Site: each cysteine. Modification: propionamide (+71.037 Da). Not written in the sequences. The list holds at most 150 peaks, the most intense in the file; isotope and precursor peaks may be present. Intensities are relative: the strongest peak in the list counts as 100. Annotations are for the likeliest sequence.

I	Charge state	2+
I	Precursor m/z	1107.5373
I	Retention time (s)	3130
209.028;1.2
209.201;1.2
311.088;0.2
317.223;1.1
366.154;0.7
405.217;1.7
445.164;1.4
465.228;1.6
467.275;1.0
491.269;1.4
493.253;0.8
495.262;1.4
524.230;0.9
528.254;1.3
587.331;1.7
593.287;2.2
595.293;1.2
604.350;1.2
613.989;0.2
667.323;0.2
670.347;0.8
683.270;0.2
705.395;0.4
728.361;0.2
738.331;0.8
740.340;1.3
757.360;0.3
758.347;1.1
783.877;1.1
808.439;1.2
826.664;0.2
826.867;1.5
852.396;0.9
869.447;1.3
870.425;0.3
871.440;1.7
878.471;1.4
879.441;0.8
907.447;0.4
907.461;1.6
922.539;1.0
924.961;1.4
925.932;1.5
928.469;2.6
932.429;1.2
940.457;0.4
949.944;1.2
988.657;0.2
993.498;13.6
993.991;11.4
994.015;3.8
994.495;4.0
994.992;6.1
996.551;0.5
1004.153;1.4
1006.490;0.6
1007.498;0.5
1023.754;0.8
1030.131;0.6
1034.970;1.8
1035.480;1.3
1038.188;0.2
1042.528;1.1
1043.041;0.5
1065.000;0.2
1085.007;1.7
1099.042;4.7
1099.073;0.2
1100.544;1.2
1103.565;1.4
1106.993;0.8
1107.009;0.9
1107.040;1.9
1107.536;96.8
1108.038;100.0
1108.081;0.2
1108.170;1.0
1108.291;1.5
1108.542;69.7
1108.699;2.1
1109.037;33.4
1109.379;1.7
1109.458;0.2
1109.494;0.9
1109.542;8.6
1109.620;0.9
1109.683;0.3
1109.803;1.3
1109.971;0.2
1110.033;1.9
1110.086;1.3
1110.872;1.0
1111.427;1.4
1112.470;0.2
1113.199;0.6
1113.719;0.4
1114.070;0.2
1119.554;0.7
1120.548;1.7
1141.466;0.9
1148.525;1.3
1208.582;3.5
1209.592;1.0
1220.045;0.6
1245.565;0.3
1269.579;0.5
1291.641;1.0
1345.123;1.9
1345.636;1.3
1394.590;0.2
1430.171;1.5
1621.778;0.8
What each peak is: [(317.223, "y3"), (366.154, "b3"), (405.217, "internal-QYI"), (465.228, "b4"), (491.269, "y4"), (528.254, "internal-HVQY"), (587.331, "y5-NH3"), (593.287, "b5"), (604.350, "y5"), (738.331, "b6-H2O"), (852.396, "b7-NH3"), (869.447, "b7"), (907.461, "y8"), (924.961, "y16++"), (993.498, "y17++"), (993.991, "y17++ M+1"), (994.495, "y17++ M+2"), (994.992, "y17++ M+3"), (1006.490, "b8"), (1007.498, "b8 M+1"), (1099.042, "prec-NH3++"), (1107.536, "prec++"), (1108.038, "prec++ M+1"), (1208.582, "y11"), (1209.592, "y11 M+1"), (1621.778, "y14")]
First choice: MPHVQYIHTEASESLCGLK, 99%
Modified residues: only the fixed ones; Calculated mass: 2213.0609 Da; Bond coverage: 10 of 18; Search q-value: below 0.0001; Species: Homo sapiens

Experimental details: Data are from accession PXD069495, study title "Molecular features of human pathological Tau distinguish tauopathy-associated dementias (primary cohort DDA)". Sample origin: Homo sapiens. Conditions of this sample: material: cerebral cortex; clinical group: Alzheimer disease; extract: sarkosyl-insoluble fraction. Proteolysis: trypsin. Data were collected on timsTOF Pro.